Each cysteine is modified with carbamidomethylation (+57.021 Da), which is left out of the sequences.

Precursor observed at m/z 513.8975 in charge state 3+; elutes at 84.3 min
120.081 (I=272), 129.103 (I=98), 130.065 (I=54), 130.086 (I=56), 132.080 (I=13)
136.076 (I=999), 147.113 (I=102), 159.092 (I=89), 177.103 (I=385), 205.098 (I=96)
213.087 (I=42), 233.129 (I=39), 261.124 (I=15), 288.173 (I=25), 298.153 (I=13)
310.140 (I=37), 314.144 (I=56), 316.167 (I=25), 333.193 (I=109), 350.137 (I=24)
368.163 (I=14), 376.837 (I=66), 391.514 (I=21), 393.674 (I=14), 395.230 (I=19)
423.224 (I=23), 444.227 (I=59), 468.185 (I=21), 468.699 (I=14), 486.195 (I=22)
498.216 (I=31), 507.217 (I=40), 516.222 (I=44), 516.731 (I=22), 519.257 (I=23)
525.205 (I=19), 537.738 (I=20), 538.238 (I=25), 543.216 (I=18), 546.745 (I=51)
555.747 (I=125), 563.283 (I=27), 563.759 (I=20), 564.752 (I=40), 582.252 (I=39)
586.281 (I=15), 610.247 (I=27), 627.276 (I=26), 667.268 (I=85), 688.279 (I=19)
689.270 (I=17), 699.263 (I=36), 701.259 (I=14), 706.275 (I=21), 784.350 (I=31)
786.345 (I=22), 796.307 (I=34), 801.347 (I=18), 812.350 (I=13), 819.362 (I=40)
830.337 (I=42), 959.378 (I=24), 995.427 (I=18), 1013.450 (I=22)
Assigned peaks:
- immonium F, 120.081
- y1-18, 129.103
- y1-17, 130.086
- immonium Y, 136.076
- y1, 147.113
- immonium W, 159.092
- a2, 177.103
- b2, 205.098
- int. YP-28, 233.129
- int. YP, 261.124
- y2-17, 316.167
- y2, 333.193
- b3, 368.163
- y9(3+), 391.514
- y3-18, 444.227
- y8(2+), 538.238
- y4, 563.283
- int. PPD[+23.9581]IY, 610.247
- b6, 701.259
- b8-18, 959.378
Likeliest peptide: GFYPPDIYTEWK, carrying an aluminium ion in place of three protons (+23.958 Da) at an undetermined site
Estimated confidence: high
Observed mass: 1538.671 Da

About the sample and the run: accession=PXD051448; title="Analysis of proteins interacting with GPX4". This one is from Homo sapiens. Experimental condition: strain: A375; material: cell lysate; genotype: empty vector; extract: anti-Flag immunoprecipitation. Digestion protease: trypsin. Instrument: LTQ Orbitrap (fragmentation by HCD).